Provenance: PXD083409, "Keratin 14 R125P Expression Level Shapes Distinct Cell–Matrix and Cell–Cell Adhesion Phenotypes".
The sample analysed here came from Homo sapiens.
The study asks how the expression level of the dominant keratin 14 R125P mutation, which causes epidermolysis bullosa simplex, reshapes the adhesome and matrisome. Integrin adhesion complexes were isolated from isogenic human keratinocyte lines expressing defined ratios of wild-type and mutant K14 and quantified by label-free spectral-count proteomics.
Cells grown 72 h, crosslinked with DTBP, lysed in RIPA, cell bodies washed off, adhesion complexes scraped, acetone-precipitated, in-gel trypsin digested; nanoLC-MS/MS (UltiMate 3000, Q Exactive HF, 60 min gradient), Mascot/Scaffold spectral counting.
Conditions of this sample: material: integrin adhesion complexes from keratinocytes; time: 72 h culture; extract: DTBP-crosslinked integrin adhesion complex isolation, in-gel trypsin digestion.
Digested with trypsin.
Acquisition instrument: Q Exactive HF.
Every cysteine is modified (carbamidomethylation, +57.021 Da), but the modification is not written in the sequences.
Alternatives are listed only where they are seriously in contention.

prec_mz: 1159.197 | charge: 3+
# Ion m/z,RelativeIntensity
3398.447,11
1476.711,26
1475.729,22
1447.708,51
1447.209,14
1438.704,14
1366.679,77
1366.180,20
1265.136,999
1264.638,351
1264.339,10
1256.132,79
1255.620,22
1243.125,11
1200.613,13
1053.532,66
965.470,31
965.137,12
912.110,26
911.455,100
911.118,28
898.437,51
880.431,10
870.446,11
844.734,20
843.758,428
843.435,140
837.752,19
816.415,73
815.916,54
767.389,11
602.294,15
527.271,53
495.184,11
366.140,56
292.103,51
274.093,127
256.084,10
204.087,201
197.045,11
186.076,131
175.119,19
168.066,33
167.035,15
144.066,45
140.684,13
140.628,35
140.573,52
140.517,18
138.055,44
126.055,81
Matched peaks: none made
Proposed sequence: unassigned
Precursor neutral mass: 3474.569 Da